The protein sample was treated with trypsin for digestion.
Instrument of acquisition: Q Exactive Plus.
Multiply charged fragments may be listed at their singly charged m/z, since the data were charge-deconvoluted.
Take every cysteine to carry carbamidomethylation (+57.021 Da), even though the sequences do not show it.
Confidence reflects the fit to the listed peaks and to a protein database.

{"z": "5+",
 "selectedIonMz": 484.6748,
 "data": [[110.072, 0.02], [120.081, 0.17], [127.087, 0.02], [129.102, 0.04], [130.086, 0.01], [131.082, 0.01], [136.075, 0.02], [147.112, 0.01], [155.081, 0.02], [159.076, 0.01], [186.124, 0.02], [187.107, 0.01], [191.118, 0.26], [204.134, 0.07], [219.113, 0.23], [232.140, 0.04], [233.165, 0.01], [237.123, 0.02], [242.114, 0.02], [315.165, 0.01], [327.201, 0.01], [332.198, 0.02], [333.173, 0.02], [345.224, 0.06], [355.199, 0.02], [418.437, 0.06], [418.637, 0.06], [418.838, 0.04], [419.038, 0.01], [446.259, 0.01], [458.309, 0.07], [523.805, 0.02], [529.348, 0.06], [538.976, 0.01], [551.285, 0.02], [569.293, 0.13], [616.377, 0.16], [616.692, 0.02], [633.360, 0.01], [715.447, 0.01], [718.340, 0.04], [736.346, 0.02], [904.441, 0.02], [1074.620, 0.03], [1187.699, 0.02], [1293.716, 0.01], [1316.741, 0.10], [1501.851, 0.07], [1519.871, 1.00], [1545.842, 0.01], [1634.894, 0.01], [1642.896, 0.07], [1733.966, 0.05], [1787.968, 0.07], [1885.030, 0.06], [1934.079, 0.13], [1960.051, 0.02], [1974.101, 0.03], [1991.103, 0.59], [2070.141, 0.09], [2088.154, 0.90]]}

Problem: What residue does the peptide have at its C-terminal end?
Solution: K, lysine.

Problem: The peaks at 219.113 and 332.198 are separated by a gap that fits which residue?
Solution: Gap 113.085: leucine or isoleucine (L/I), residue mass 113.084.

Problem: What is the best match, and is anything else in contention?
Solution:
* AFLPGSLVDVRPVRDTLHLEGK, 99%

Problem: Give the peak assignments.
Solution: immonium H at 110.07 | immonium F at 120.08 | int(PG-CO) at 127.09 | y1-H2O at 129.10 | y1-NH3 at 130.09 | y1 at 147.11 | int(PG) at 155.08 | y2-H2O at 186.12 | y2-NH3 at 187.11 | a2 at 191.12 | y2 at 204.13 | b2 at 219.11 | int(PGS) at 242.11 | y3-H2O at 315.17 | b3 at 332.20 | y3 at 333.17 | int(LPGS) at 355.20 | y19 5+ at 418.44 | y19 5+ isotope at 418.64 | y19 5+ 2nd isotope at 418.84 | y19 5+ 3rd isotope at 419.04 | y4 at 446.26 | int(PGSLVD) at 569.29 | y13-H2O at 1501.85 | y13 at 1519.87 | y14 at 1634.89 | y15 at 1733.97 | y17 at 1934.08 | b18 at 1974.10 | y18 at 1991.10 | b19-NH3 at 2070.14 | y19 at 2088.15